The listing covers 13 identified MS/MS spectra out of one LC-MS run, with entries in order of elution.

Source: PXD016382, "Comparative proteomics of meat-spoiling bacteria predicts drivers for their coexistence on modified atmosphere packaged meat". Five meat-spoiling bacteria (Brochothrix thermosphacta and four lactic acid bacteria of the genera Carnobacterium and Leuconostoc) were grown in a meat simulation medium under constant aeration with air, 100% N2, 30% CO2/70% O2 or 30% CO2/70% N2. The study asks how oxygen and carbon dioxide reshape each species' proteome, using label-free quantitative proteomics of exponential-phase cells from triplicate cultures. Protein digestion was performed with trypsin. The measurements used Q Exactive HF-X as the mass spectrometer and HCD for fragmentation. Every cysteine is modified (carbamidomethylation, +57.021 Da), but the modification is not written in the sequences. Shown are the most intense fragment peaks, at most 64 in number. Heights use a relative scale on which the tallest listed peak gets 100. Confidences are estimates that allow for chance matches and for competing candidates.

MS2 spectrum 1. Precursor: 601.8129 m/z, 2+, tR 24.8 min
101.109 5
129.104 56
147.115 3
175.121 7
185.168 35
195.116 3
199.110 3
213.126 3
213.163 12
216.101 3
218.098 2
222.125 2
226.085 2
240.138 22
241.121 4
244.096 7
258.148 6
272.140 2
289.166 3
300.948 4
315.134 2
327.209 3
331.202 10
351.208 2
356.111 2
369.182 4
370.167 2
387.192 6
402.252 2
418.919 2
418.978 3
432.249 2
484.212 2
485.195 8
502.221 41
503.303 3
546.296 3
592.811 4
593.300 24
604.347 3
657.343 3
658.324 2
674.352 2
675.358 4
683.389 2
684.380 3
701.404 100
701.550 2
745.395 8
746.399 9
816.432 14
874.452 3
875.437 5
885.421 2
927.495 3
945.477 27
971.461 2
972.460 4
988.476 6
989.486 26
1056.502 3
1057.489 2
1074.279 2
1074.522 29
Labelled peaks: y1 +R (175.121), y2 +N (289.166), y3 +I (402.252), y4 +T (503.303), y5 +T (604.347), y6 +P (701.404), y6 2+ (351.208), y7 +D (816.432), y8 +E (945.477), y9 +E (1074.522), b2 +KE (258.148), b3 +E (387.192), b4 +D (502.221), y2-NH3 (272.140), y6-H2O (683.389), y6-NH3 (684.380), y9-H2O (1056.502), y9-NH3 (1057.489), b2-H2O (240.138), b2-NH3 (241.121), b3-H2O (369.182), b3-NH3 (370.167), b4-H2O (484.212), b4-NH3 (485.195), a1 (101.109), precursor-H2O 2+ (592.811), precursor-NH3 2+ (593.300), int PT (199.110)
Best match: KEEDPTTINR
ID confidence: 99%
Close rivals: -
From protein: Z1 domain-containing protein (MX635_10170, A0AAW8RBB1)
Order not fixed by the main ion series: none
Further peaks fit a co-eluting peptide: LVNEAQNTPSK (2+, m/z 600.82): y1 (147.115), b2 (213.163), b3 (327.209), y3 (331.202), y4 (432.249), y5 (546.296), y6 (674.352), y7 (745.395), y9 (988.476)

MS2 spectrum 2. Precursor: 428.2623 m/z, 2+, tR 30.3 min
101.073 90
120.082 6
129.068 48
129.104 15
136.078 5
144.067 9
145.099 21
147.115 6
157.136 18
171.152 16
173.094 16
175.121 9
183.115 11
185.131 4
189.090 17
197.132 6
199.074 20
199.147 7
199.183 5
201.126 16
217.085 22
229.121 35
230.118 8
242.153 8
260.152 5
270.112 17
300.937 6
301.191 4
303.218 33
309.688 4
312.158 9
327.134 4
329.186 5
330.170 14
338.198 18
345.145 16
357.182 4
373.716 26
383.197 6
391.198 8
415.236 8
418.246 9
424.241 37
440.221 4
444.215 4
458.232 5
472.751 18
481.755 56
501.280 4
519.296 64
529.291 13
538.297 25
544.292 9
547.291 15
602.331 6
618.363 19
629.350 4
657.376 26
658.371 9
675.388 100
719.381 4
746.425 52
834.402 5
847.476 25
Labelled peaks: y1 +R (175.121), y5 (544.292), y6 +L (657.376), b2 +VV (199.147), a2 (171.152)
Best match: VVLTGNPR
ID confidence: 90%
Close rivals: -
Order not fixed by the main ion series: T4-P7

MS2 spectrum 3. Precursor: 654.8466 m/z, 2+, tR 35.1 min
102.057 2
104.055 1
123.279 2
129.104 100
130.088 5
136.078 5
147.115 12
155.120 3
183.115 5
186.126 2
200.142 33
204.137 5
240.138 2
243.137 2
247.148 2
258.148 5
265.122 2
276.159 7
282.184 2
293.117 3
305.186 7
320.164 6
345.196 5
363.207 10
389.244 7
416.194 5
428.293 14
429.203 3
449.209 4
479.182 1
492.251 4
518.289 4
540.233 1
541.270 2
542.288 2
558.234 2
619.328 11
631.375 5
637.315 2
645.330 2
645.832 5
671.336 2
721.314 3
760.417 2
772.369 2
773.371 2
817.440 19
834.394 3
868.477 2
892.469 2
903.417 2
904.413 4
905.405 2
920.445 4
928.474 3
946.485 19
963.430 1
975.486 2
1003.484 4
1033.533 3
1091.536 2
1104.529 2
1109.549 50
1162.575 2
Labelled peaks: y1 +K (147.115), y2 +E (276.159), y3 +I (389.244), y4 +E (518.289), y5 +L (631.375), y6 +E (760.417), y7 +G (817.440), y8 +E (946.485), y9 +Y (1109.549), y10 2+ +K (619.328), b2 +AK (200.142), b3 +Y (363.207), b4 +E (492.251), b8 (920.445), b9 +I (1033.533), b10 +E (1162.575), y1-H2O (129.104), y1-NH3 (130.088), y2-H2O (258.148), y8-H2O (928.474), y9-H2O (1091.536), b2-NH3 (183.115), b3-H2O (345.196), b8-NH3 (903.417), int EL (243.137), int YE-CO (265.122), int YE (293.117), int EGEL (429.203), int YEGE (479.182), imm E (102.057), imm Y (136.078)
Best match: AKYEGELEIEK
ID confidence: 99%
Close rivals: -
From protein: dTDP-4-dehydrorhamnose reductase (rfbD, A0A2R7ZYF1)
Order not fixed by the main ion series: none

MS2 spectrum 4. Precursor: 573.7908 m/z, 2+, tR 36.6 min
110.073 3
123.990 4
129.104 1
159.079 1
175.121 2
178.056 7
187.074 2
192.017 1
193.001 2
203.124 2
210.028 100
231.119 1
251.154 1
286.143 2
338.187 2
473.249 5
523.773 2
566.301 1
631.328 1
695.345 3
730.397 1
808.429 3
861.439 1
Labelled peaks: y5 (631.328), y6 +V (730.397), y7 +M (861.439), b2 +GE (187.074), b3 +V (286.143), y1-H2O (129.104), a2 (159.079), imm H (110.073)
Best match: GEVMVHAFEK
ID confidence: 90%
Close rivals: -
Order not fixed by the main ion series: G1-E2, H6-K10
Further peaks fit a co-eluting peptide: VTHLEYLDR (2+, m/z 573.31): y1 (175.121), b3 (338.187), y4 (566.301), y5 (695.345), y6 (808.429)

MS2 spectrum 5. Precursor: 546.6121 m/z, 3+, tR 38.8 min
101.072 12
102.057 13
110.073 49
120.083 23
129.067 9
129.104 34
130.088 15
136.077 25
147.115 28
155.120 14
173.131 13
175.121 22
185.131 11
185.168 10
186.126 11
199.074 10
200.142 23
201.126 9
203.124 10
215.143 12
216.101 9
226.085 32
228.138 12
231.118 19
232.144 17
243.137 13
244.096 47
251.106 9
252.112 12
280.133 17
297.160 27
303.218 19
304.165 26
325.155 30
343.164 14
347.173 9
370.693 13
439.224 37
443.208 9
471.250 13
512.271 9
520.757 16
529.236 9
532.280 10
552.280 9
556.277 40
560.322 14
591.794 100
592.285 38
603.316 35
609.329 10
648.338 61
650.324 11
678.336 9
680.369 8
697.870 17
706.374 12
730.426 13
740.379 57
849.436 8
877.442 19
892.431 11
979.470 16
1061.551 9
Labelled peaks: y1 +R (175.121), y2 +E (304.165), y4 +VE (532.280), y5 +A (603.316), y6 +H (740.379), y6 2+ (370.693), y7 +H (877.442), y7 2+ (439.224), y8 2+ +Y (520.757), y9 2+ +A (556.277), y10 2+ +A (591.794), y11 2+ +L (648.338), y12 2+ +V (697.870), b2 +EN (244.096), b3 +V (343.164), b2-H2O (226.085), b3-H2O (325.155), a1 (102.057), a2 (216.101), int LA (185.131), int AAYH (443.208), imm H (110.073), imm Y (136.077)
Best match: ENVLAAYHHAVEER
ID confidence: 99%
Close rivals: -
From protein: S-adenosylmethionine:tRNA ribosyltransferase-isomerase (queA, A0AAW8RC43)
Order not fixed by the main ion series: E1-N2, V11-E12

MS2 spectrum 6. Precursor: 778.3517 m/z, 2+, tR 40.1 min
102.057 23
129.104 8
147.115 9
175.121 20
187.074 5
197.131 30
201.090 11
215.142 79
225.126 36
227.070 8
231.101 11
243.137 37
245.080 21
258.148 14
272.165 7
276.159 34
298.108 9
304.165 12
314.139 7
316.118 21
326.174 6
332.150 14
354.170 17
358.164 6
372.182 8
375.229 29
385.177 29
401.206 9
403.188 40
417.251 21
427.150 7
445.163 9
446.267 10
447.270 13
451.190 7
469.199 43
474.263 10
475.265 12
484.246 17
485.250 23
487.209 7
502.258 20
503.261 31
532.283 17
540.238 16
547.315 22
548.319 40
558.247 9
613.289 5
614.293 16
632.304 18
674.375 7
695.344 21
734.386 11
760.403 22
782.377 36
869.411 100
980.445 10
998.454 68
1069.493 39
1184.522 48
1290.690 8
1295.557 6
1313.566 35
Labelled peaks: y1 +R (175.121), y2 +E (304.165), y3 +L (417.251), y4 +D (532.283), y5 +Y (695.344), y6 +S (782.377), y7 +S (869.411), y8 +E (998.454), y9 +A (1069.493), y10 +D (1184.522), y11 +E (1313.566), b2 +EL (243.137), b3 +E (372.182), b4 +D (487.209), b5 +A (558.247), y8-H2O (980.445), y11-H2O (1295.557), b2-H2O (225.126), b3-H2O (354.170), b4-H2O (469.199), b5-H2O (540.238), a1 (102.057), a2 (215.142), int DA (187.074), int AE (201.090), int ED-H2O (227.070), int ED (245.080), int EDA-H2O (298.108), int EDA (316.118), int LED (358.164), int EDAE (445.163)
Best match: ELEDAESSYDLER
ID confidence: 99%
Close rivals: -
From protein: Chaperone protein ClpB (clpB, A0A5F0MCG8)
Order not fixed by the main ion series: E1-L2

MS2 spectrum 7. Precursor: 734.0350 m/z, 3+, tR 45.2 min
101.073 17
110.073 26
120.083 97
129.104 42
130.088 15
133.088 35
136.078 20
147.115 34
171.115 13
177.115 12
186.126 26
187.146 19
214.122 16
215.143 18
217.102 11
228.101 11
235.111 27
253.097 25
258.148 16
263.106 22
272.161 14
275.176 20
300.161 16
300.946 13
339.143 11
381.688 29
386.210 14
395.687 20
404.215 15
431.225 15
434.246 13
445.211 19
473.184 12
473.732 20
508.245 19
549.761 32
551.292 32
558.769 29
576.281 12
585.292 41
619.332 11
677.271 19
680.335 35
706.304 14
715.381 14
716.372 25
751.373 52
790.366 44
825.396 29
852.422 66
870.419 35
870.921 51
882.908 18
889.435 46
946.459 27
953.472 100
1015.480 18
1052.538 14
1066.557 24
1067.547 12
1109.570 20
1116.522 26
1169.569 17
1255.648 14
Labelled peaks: y1 +K (147.115), y2 +Q (275.176), y4 +FE (551.292), y5 +E (680.335), y6 +A (751.373), y7 +T (852.422), y8 +T (953.472), y9 +L (1066.557), b5 2+ (339.143), b6 +L (790.366), b6 2+ (395.687), b7 +V (889.435), b8 +G (946.459), b8 2+ (473.732), y1-H2O (129.104), y1-NH3 (130.088), y2-NH3 (258.148), y3-H2O (386.210), b9-H2O (1015.480), b9-H2O 2+ (508.245), b10-H2O (1116.522), b10-H2O 2+ (558.769), int TL-CO (187.146), int TL (215.143), imm Q (101.073), imm H (110.073), imm F (120.083), imm Y (136.078)
Best match: M[+15.9949]YTHQLVGSTLTTAEFEQK
ID confidence: 99%
Close rivals: -
From protein: Insulinase family protein (CKN69_12495, A0A5F0MDD5)
Order not fixed by the main ion series: M1-Q5, S9-T10, F16-E17

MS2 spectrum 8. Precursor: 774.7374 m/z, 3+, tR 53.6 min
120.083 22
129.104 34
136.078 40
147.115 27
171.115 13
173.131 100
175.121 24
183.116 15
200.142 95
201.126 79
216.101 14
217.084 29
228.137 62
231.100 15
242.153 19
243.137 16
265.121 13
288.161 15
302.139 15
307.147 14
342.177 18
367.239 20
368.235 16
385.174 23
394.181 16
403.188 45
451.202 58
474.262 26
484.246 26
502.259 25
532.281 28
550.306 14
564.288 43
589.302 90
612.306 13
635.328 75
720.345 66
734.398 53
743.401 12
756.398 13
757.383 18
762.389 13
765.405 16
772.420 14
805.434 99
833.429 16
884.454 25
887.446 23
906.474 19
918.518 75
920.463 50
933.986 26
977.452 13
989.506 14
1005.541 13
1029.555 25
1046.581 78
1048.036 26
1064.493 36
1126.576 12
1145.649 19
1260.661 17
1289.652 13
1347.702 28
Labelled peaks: y1 +K (147.115), y6 (532.281), y7 +G (589.302), y8 +M (720.345), y9 +I (833.429), y10 +S (920.463), y20 2+ (1048.036), b2 +NI (228.137), b3 +N (342.177), b11 (1289.652), y1-H2O (129.104), b16-NH3 2+ (887.446), a2 (200.142), imm Y (136.078)
Best match: NINLEIEKGDYISIMGPSGSGK
ID confidence: 90%
Close rivals: -
Order not fixed by the main ion series: N1-I2, L4-Y11, P17-G21

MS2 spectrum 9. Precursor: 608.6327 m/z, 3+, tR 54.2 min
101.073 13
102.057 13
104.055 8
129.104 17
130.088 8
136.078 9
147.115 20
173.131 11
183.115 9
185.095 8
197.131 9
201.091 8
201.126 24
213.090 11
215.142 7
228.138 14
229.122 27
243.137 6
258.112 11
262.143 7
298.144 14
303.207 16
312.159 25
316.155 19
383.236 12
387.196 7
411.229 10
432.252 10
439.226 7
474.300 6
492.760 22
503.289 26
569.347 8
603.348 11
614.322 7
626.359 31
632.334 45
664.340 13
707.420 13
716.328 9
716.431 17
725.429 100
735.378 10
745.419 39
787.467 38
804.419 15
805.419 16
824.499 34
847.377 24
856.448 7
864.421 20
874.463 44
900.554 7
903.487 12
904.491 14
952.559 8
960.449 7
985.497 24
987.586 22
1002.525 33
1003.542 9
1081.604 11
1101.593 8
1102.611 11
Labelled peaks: y1 +K (147.115), y3 +YE (439.226), y5 +NY (716.328), y6 +M (847.377), b6 (664.340), b7 +A (735.378), b8 +E (864.421), y1-H2O (129.104), y1-NH3 (130.088), imm E (102.057), imm M (104.055), imm Y (136.078)
Best match: KYGDSLAEIMNYYEK
ID confidence: 90%
Close rivals: -
From protein: DNA repair protein RecN (recN, A0AAW8RAX9)
Order not fixed by the main ion series: K1-L6, N11-Y12, Y13-E14
Further peaks fit a co-eluting peptide: KPIADTVVQEIEAEGVK (3+, m/z 609.34): y3 (303.207), y4 (432.252), y5 (503.289), b6 (626.359), y6 (632.334), b7 (725.429), y7 (745.419), b8 (824.499), y8 (874.463), b9 (952.559), y9 (1002.525), b10 (1081.604), y10 (1101.593)

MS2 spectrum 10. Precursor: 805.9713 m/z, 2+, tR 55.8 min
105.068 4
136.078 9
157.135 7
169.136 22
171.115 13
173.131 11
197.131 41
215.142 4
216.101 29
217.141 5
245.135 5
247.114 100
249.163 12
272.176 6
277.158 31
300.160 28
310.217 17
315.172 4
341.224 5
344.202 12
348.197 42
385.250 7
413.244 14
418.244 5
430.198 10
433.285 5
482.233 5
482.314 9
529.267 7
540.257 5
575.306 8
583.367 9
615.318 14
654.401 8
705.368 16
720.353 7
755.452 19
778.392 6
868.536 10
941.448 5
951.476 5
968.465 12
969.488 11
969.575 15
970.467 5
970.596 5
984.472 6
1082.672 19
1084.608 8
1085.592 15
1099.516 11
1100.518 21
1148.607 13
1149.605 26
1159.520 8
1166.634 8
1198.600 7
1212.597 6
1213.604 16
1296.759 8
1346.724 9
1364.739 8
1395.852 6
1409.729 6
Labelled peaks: y2 +PR (272.176), y4 +PI (482.314), y5 +T (583.367), y6 +A (654.401), y7 +T (755.452), y8 +L (868.536), y9 +T (969.575), y10 +L (1082.672), y12 +DV (1296.759), y13 +V (1395.852), b2 +SQ (216.101), b3 +V (315.172), b4 +D (430.198), b5 +V (529.267)
Best match: SQVDVLTLTATPIPR
ID confidence: 99%
Close rivals: -
From protein: Transcription-repair-coupling factor (mfd, A0AAW8R9C1)
Order not fixed by the main ion series: S1-Q2, P12-I13, P14-R15
Further peaks fit a co-eluting peptide: GLLGLSMYYPQNEK (2+, m/z 806.92): b2 (171.115), b4 (341.224), y5 (615.318), y7 (941.448), y9 (1159.520)

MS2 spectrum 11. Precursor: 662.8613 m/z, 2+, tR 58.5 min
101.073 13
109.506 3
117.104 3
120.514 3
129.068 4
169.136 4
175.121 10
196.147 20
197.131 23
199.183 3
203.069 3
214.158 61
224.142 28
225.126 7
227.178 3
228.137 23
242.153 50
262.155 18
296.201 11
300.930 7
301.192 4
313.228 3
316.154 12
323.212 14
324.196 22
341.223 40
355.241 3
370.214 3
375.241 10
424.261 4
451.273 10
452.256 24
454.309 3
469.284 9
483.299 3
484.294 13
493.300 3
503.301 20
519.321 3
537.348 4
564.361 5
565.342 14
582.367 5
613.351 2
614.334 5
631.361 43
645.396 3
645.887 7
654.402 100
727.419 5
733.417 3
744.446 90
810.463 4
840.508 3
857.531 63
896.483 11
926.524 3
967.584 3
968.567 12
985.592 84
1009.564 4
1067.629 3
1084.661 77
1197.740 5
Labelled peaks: y5 (519.321), y7 +DV (733.417), y8 +Y (896.483), y9 +L (1009.564), b2 +SD (203.069), b3 +L (316.154)
Best match: SDLLYDVASLTK
ID confidence: 90%
Close rivals: -
Order not fixed by the main ion series: S1-D2, D6-V7, A8-K12

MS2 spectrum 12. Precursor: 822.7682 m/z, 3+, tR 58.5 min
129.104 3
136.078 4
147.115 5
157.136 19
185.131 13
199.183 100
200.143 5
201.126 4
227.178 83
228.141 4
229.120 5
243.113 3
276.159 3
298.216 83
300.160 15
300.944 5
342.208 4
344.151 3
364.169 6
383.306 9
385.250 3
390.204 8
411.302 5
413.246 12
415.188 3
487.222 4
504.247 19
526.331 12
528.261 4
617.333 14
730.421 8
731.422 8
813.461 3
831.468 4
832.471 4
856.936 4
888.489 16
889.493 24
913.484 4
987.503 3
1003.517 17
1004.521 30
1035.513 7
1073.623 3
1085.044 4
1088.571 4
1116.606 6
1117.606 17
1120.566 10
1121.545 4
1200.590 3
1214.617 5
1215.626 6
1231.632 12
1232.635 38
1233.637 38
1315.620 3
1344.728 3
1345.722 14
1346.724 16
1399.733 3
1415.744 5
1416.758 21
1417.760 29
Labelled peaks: y1 +K (147.115), y3 +CG (364.169), y10 (1200.590), y11 +D (1315.620), y15 2+ (856.936), y18 2+ +DEL (1035.513), y19 2+ +V (1085.044), y20 2+ +A (1120.566), b2 +II (227.178), b3 +A (298.216), y1-H2O (129.104), y18-CH4SO 2+ (1003.517), y20-CH4SO 2+ (1088.571), b16-H2O 2+ (831.468), a2 (199.183), int ELG (300.160), int VDE (344.151), int AVDE (415.188), imm Y (136.078)
Best match: IIAVDELGQIVDGDKIM[+15.9949]YICGK
ID confidence: 90%
Close rivals: -
From protein: Phosphoglucosamine mutase (glmM, A0A2R7ZWE5)
Order not fixed by the main ion series: D5-L7, G8-V11, G13-I19, C20-G21

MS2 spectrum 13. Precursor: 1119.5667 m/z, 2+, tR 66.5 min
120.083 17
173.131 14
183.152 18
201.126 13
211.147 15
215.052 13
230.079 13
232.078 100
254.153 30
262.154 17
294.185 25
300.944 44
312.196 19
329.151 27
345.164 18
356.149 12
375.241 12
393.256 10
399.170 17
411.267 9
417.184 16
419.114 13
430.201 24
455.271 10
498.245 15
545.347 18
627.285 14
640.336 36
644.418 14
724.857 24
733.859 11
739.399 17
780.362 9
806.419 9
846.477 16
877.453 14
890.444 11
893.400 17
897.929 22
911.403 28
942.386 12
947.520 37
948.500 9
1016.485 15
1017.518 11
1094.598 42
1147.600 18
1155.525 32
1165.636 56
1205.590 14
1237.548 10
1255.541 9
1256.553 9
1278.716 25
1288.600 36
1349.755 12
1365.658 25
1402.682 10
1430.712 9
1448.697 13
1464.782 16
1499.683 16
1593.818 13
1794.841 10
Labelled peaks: y2 +SR (262.154), y3 +I (375.241), y5 +GL (545.347), y6 +V (644.418), y8 +SD (846.477), y9 +T (947.520), y10 +F (1094.598), y11 +A (1165.636), y12 +L (1278.716), y13 +A (1349.755), y14 +D (1464.782), y15 +E (1593.818), b3 +EWT (417.184), b3-H2O (399.170), b4-H2O (498.245), b5-H2O (627.285), b8-H2O (942.386), imm F (120.083)
Best match: EWTVEEDALAFTSDVGLISR
ID confidence: 99%
Close rivals: -
From protein: MazG-like protein (CKN69_09095, A0A7Z8G3U6)
Order not fixed by the main ion series: E1-T3, V4-E5, S13-D14, G16-L17, S19-R20